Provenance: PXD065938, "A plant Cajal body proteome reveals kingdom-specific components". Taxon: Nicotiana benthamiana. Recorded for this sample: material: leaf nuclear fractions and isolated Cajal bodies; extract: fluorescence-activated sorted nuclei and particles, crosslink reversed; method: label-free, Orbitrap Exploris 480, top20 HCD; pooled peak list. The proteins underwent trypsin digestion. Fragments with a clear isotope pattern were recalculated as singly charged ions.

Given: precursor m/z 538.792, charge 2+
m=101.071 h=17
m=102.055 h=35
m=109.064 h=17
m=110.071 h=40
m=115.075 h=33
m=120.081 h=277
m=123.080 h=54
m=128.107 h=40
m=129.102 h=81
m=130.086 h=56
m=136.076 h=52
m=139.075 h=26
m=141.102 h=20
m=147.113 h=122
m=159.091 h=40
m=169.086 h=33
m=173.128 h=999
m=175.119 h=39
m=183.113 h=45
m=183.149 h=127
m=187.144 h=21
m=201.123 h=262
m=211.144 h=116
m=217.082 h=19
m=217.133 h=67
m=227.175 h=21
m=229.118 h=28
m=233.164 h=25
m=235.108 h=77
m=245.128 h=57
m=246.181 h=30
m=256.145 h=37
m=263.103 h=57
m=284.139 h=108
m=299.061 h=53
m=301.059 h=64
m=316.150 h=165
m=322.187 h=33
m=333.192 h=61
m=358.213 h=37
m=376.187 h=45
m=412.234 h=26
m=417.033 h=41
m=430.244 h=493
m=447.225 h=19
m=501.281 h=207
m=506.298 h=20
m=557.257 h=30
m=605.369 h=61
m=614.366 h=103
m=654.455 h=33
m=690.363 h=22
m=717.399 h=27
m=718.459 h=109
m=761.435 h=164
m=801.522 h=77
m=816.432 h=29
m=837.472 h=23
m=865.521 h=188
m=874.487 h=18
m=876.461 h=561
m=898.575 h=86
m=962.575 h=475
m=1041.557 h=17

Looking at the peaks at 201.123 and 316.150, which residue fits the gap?
Here the gap is 115.027, a match for aspartate (D) with its residue mass of 115.027.

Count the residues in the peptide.
It has 9 residues.

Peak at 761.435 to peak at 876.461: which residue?
The separation is 115.026, consistent with aspartate (D) at residue mass 115.027.

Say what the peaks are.
147.113 y1 +K, 333.192 y2 +W, 430.244 y3 +P, 501.281 y4 +A, 614.366 y5 +L, 761.435 y6 +F, 876.461 y7 +D, 201.123 b2 +SL, 316.150 b3 +D, 129.102 y1-H2O, 130.086 y1-NH3, 412.234 y3-H2O, 183.113 b2-H2O, 173.128 a2, 229.118 internal LD, 235.108 internal DF-CO, 256.145 internal PW-CO, 263.103 internal DF, 284.139 internal PW, 376.187 internal LDF, 447.225 internal DFLA, 120.081 F immonium, 159.091 W immonium

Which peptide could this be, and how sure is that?
SLDFLAPWK
Confidence: 99%

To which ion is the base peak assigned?
The peak at m/z 173.128 comes from a2, that is, the first 2 residues (SL), charge 1+, minus CO.